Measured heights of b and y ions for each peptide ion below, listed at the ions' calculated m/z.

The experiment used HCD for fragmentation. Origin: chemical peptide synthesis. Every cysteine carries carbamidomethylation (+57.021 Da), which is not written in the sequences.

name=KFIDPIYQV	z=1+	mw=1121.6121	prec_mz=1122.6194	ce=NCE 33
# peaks
1005.5404 = 150 = b8, 877.4818 = 310 = b7, 714.4185 = 400 = b6, 619.3450 = 619 = y5,
601.3344 = 170 = b5, 504.2816 = 999 = b4, 409.2082 = 320 = y3, 389.2547 = 300 = b3,
276.1707 = 130 = b2, 246.1448 = 170 = y2

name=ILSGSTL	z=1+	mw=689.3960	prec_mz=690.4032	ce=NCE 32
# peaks
577.3192 = 212 = y6, 559.3086 = 176 = b6, 464.2351 = 447 = y5, 458.2609 = 129 = b5,
371.2289 = 176 = b4, 320.1816 = 118 = y3, 314.2074 = 235 = b3, 233.1496 = 787 = y2,
227.1754 = 999 = b2

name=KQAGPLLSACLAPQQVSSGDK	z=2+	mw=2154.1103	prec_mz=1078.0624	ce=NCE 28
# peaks
1447.6846 = 333 = y14, 1289.6155 = 111 = y12, 1210.6613 = 666 = b12, 1139.6241 = 111 = b11,
1016.5007 = 333 = y10, 1014.0150 = 222 = y20++, 1005.0096 = 111 = b20++, 945.4636 = 999 = y9,
866.5094 = 111 = b9, 708.4403 = 333 = b7, 592.2937 = 111 = y6, 493.2253 = 333 = y5,
406.1932 = 111 = y4

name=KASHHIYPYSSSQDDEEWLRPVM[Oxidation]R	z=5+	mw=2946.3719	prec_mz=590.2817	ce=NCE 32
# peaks
838.8885 = 103 = y13++, 837.4366 = 631 = b7, 795.3725 = 235 = y12++, 731.3432 = 852 = y11++,
679.8280 = 103 = b12++, 673.8297 = 411 = y10++, 636.3120 = 103 = b11++, 616.3162 = 485 = y9++,
592.7960 = 147 = b10++, 561.2892 = 250 = b5, 551.7949 = 308 = y8++, 549.2800 = 441 = b9++,
518.2755 = 206 = y4, 487.2737 = 411 = y7++, 467.7483 = 866 = b8++, 424.2303 = 162 = b4,
421.2228 = 44 = y3, 419.2219 = 955 = b7++, 411.2133 = 176 = y9+++, 394.2340 = 162 = y6++,
337.6903 = 279 = b6++, 281.1483 = 162 = b5++, 200.1394 = 73 = b2, 175.1190 = 999 = y1

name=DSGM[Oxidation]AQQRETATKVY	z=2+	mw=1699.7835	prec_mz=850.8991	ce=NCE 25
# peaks
1292.5536 = 100 = b12, 1191.5059 = 90 = b11, 1120.4688 = 30 = b10, 1095.5793 = 10 = y9,
1019.4211 = 30 = b9, 793.3856 = 170 = y14++, 760.3621 = 999 = b14++, 749.8696 = 20 = y13++,
710.8279 = 190 = b13++, 682.3770 = 20 = y6, 646.7804 = 70 = b12++, 606.2188 = 10 = b6,
596.2566 = 30 = b11++, 581.3293 = 20 = y5, 560.7380 = 10 = b10++, 510.2922 = 50 = y4,
478.1602 = 20 = b5, 409.2445 = 80 = y3, 407.1231 = 30 = b4, 281.1496 = 40 = y2

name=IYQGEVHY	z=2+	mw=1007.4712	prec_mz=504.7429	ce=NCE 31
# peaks
895.3945 = 558 = y7, 732.3311 = 547 = y6, 604.2725 = 789 = y5, 547.2511 = 53 = y4,
448.2009 = 137 = y7++, 418.2085 = 252 = y3, 414.2060 = 21 = b7++, 405.2133 = 63 = b3,
366.6692 = 53 = y6++, 319.1401 = 999 = y2, 277.1547 = 368 = b2, 182.0812 = 358 = y1

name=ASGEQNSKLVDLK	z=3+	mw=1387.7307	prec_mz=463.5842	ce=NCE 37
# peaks
1044.6047 = 30 = y9, 916.5462 = 140 = y8, 802.5033 = 120 = y7, 715.4713 = 80 = y6,
659.3541 = 40 = y12++, 615.8381 = 60 = y11++, 587.3763 = 180 = y5, 522.8060 = 30 = y9++,
474.2922 = 150 = y4, 375.2238 = 230 = y3, 260.1969 = 999 = y2, 159.0764 = 330 = b2,
147.1128 = 589 = y1